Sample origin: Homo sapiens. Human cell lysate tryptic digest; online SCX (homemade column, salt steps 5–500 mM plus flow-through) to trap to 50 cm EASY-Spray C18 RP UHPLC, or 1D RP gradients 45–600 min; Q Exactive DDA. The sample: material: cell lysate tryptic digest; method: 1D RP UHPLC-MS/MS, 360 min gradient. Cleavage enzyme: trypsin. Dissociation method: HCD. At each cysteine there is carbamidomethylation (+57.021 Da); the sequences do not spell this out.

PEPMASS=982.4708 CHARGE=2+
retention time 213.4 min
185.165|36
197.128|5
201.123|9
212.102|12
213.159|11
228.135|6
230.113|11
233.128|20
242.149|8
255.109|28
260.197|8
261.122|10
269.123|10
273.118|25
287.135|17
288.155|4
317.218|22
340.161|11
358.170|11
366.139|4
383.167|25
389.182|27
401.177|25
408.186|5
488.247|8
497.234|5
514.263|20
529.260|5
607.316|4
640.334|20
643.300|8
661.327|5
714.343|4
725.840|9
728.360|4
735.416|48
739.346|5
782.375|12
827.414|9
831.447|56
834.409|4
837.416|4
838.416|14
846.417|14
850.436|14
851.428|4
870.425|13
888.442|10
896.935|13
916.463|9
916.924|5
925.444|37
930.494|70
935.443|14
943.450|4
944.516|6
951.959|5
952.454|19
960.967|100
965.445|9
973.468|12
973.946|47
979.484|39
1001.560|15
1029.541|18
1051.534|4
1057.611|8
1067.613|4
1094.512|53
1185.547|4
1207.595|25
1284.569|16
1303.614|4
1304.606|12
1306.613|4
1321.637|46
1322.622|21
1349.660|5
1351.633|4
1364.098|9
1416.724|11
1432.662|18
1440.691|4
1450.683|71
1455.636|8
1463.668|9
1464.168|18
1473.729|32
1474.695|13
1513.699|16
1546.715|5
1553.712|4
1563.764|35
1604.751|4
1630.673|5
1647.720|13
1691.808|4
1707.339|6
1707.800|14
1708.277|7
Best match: (+43.01)-AGTQIENIDEDFRDGLK
Est. probability: 99%
Monoisotopic mass: 1962.9283 Da
Cleavages seen: 13 of 16
Source protein: Alpha-actinin-4 (ACTN4, O43707)
Location: 67-83
Species: Homo sapiens
Residues the ladder does not order: F12-D14, L16-K17
Peak identities:
m/z 260.197: y2
m/z 317.218: y3
m/z 735.416: y6
m/z 850.436: y7
m/z 979.484: y8
m/z 1094.512: y9
m/z 1207.595: y10
m/z 1321.637: y11
m/z 661.327: y11^2
m/z 1450.683: y12
m/z 725.840: y12^2
m/z 1563.764: y13
m/z 782.375: y13^2
m/z 1691.808: y14
m/z 846.417: y14^2
m/z 896.935: y15^2
m/z 925.444: y16^2
m/z 273.118: b3
m/z 401.177: b4
m/z 514.263: b5
m/z 643.300: b6
m/z 870.425: b8
m/z 1647.720: b14
m/z 1303.614: y11-H2O
m/z 1304.606: y11-NH3
m/z 1432.662: y12-H2O
m/z 1546.715: y13-NH3
m/z 837.416: y14-H2O^2
m/z 888.442: y15-NH3^2
m/z 916.924: y16-NH3^2
m/z 255.109: b3-H2O
m/z 383.167: b4-H2O
m/z 497.234: b5-NH3
m/z 739.346: b7-H2O
m/z 1630.673: b14-NH3
m/z 973.468: precursor-H2O^2
m/z 973.946: precursor-NH3^2
m/z 212.102: int(TQ-H2O)
m/z 228.135: int(NI)
m/z 230.113: int(TQ)
m/z 242.149: int(QI)
m/z 269.123: int(GTQ-H2O)
m/z 287.135: int(GTQ)